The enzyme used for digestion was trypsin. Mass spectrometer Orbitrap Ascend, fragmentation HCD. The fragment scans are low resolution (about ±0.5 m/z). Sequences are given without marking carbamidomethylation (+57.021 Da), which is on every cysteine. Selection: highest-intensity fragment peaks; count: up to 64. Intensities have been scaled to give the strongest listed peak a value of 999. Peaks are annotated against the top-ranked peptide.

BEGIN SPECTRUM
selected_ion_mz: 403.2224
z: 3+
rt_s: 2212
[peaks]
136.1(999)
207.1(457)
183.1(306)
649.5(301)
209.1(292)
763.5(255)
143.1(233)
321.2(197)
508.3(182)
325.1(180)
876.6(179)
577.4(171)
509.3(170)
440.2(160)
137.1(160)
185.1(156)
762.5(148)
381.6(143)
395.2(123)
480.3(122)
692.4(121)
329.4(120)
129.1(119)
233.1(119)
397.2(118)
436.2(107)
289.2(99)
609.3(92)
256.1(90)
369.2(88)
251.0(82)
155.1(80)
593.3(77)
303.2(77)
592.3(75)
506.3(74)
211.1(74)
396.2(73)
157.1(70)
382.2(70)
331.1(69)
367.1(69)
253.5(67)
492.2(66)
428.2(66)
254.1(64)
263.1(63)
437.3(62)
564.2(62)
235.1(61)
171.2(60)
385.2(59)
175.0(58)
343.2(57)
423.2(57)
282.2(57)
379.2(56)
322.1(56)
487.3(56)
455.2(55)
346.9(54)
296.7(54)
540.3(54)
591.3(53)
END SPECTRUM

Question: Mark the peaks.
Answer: 155.1 is y1 +K[Label:13C(6)15N(2)]; 256.1 is y2 +T; 369.2 is y3 +L; 185.1 is y3^2; 506.3 is y4 +H; 577.4 is y5 +A; 289.2 is y5^2; 692.4 is y6 +D; 346.9 is y6^2; 763.5 is y7 +A; 382.2 is y7^2; 876.6 is y8 +L; 487.3 is y9^2 +P; 235.1 is b2 +AY; 207.1 is a2; 397.2 is parent-H2O^3; 136.1 is immonium Y

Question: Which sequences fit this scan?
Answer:
- AYPLADAHLTK[Label:13C(6)15N(2)] (very strong)

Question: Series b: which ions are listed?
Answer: b2.

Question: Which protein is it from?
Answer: NHP2-like protein 1 (SNU13, P55769), residues 10 to 20.